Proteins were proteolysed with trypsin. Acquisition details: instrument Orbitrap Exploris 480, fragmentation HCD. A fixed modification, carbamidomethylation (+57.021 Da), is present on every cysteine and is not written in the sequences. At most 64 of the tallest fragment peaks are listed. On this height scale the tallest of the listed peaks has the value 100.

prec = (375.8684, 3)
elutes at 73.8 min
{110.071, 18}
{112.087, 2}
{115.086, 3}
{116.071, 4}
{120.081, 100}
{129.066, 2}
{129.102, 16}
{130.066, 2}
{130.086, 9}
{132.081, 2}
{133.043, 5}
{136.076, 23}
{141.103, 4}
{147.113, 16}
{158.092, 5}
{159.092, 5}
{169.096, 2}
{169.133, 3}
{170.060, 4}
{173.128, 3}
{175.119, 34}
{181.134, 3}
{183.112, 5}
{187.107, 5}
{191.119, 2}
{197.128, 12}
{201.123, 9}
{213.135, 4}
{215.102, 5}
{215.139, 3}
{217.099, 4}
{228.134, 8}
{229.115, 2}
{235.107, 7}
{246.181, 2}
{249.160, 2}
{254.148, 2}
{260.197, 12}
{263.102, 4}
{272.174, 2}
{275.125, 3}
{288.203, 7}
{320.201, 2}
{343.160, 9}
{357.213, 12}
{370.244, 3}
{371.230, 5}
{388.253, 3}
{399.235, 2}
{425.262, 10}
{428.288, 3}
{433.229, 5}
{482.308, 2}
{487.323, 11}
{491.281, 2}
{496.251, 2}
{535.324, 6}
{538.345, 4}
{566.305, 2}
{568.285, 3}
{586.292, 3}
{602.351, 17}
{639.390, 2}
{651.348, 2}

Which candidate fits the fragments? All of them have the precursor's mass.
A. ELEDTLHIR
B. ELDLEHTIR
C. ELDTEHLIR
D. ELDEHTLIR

Choice A (ELEDTLHIR).

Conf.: secure, 99%
Peak assignments:
110.071,imm(H)
112.087,imm(R-NH3)
158.092,y1-NH3
175.119,y1
213.135,y3²⁺
215.139,a2
288.203,y2
320.201,y5²⁺
425.262,y3
433.229,y7-H2O²⁺
538.345,y4
639.390,y5